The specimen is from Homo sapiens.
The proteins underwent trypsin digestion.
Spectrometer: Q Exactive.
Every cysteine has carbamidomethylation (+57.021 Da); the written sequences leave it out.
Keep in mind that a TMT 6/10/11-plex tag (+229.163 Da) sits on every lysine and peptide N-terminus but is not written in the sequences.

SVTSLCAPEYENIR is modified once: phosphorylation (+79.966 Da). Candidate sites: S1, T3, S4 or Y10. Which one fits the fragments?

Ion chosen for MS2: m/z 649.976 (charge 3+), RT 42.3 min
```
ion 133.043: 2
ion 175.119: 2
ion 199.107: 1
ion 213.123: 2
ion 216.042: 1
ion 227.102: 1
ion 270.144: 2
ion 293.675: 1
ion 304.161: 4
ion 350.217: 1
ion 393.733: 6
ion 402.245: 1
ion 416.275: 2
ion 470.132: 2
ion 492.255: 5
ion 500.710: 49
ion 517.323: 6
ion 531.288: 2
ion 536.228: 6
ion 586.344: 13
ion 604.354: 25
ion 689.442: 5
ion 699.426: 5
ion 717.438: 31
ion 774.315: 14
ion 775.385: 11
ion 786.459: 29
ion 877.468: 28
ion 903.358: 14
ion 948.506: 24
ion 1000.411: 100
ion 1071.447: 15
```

Placement on Y10 fits y7²⁺ at 500.710, b5 at 717.438 and y7 at 1000.411; placement on S4 does not. Supporting ion data: y7²⁺ at 500.710, b5 at 717.438 and y7 at 1000.411. Fit: Y10, not T3. Localization to Y10 is in line with y7²⁺ at 500.710, b5 at 717.438 and y7 at 1000.411; localization to S1 is not. The site of modification is Y10; the peptide is SVTSLCAPEY[+79.9663]ENIR.

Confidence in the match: 0.99
Labelled peaks:
y1: 175.119
y3: 402.245
y4: 531.288
y5: 774.315
y6: 903.358
y7: 1000.411
y7²⁺: 500.710
y8: 1071.447
y8²⁺: 536.228
b2: 416.275
b3: 517.323
b4: 604.354
b5: 717.438
b6: 877.468
b7: 948.506
b4-H2O: 586.344
b5-H2O: 699.426
a5: 689.442
int. PE-CO: 199.107
int. PE: 227.102
int. PEY[+79.9663]: 470.132
immonium C(cam): 133.043
immonium Y(ph): 216.042